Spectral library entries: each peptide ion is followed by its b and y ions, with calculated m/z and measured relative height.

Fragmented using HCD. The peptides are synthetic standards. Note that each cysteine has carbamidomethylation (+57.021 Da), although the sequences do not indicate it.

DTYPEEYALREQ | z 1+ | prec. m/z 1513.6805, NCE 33
147.08  6 [y1], 217.08  14 [b2], 276.12  38 [y2], 380.15  45 [b3], 432.22  136 [y3], 477.20  30 [b4],
545.30  83 [y4], 606.24  39 [b5], 616.34  153 [y5], 735.28  127 [b6], 779.40  679 [y6], 898.35  90 [b7],
908.45  536 [y7], 969.38  107 [b8], 1037.49  20 [y8], 1082.47  44 [b9], 1134.54  198 [y9], 1238.57  176 [b10],
1297.61  76 [y10], 1367.61  177 [b11], 1398.65  1000 [y11]

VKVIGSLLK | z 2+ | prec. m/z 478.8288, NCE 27
147.11  56 [y1], 228.17  307 [b2], 260.20  32 [y2], 327.24  129 [b3], 365.25  2 [y7^2+], 373.28  12 [y3],
429.29  404 [y8^2+], 440.32  25 [b4], 460.31  16 [y4], 497.34  3 [b5], 517.33  171 [y5], 584.38  9 [b6],
630.42  357 [y6], 697.46  21 [b7], 729.49  1000 [y7], 810.54  26 [b8], 857.58  38 [y8]

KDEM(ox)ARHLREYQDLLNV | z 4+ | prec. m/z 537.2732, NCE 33
118.09  276 [y1], 232.13  120 [y2], 244.13  10 [b2], 345.21  4 [y3], 374.18  5 [b6^2+], 482.57  10 [b11^3+],
499.25  6 [b8^2+], 525.26  34 [b12^3+], 563.60  1000 [b13^3+], 591.97  83 [y14^3+], 601.29  208 [b14^3+], 638.99  20 [b15^3+],
641.82  6 [b10^2+], 677.00  14 [b16^3+], 787.38  10 [b12^2+], 844.89  315 [b13^2+], 887.46  19 [y14^2+], 901.44  134 [b14^2+],
957.98  26 [b15^2+]

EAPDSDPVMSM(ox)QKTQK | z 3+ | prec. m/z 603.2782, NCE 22
147.11  8 [y1], 201.09  162 [b2], 376.22  9 [y3], 433.72  28 [y7^2+], 499.24  39 [y8^2+], 597.30  471 [y10^2+],
654.82  134 [y11^2+], 698.33  207 [y12^2+], 755.85  272 [y13^2+], 804.37  1000 [y14^2+]

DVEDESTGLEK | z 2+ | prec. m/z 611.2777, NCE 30
147.11  66 [y1], 215.10  547 [b2], 276.16  79 [y2], 344.15  72 [b3], 389.24  38 [y3], 446.26  184 [y4],
459.17  38 [b4], 547.31  147 [y5], 588.21  7 [b5], 634.34  322 [y6], 763.38  200 [y7], 878.41  594 [y8],
1007.45  1000 [y9]

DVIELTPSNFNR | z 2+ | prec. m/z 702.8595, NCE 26
215.10  160 [b2], 328.19  168 [b3], 457.23  297 [b4], 570.31  87 [b5], 595.81  54 [y10^2+], 671.36  158 [b6],
734.36  1000 [y6], 835.41  599 [y7], 948.49  296 [y8], 1077.53  288 [y9], 1190.62  65 [y10]

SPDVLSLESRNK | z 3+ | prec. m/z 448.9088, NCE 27
147.11  40 [y1], 185.09  217 [b2], 252.65  73 [y4^2+], 261.16  10 [y2], 300.12  157 [b3], 317.17  26 [y5^2+],
373.71  66 [y6^2+], 399.19  62 [b4], 417.23  240 [y7^2+], 473.77  471 [y8^2+], 504.29  199 [y4], 512.27  69 [b5],
523.30  286 [y9^2+], 580.82  1000 [y10^2+], 599.30  11 [b6], 629.34  311 [y11^2+], 633.33  272 [y5], 746.42  137 [y6],
833.45  289 [y7], 946.53  89 [y8]